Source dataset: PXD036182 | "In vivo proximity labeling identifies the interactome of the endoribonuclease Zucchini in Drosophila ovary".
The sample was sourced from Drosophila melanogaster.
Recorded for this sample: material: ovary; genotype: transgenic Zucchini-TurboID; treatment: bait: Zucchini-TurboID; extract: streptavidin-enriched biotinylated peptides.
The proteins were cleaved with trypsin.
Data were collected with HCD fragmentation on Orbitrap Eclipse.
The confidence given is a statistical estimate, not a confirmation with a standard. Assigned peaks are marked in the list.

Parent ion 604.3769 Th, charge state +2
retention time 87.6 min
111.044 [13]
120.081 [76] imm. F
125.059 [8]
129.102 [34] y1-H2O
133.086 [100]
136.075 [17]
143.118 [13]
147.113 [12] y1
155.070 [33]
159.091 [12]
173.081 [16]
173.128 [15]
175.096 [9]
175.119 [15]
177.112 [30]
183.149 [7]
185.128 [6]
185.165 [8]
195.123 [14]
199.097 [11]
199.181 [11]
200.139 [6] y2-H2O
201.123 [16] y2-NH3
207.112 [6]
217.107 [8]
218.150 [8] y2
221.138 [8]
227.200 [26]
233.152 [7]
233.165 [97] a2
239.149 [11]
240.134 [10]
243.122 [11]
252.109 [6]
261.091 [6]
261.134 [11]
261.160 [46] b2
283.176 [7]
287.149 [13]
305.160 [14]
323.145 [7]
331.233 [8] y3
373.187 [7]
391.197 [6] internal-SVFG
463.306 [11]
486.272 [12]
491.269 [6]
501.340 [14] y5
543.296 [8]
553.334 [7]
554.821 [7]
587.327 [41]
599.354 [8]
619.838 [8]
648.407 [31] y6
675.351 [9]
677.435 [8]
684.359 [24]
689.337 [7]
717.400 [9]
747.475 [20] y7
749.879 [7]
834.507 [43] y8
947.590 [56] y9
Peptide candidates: {"FLLSVFGLLAK": "99%"}
Modifications: none; Theoretical neutral mass: 1206.7376 Da; Precursor mass error: +1.3 ppm; Explained intensity: 41%; Backbone bonds with an ion: 8 of 10; Protein's organism: Drosophila melanogaster; Observed mass: 1206.739 Da; Residues the ladder does not order: F1-L2, G7-L8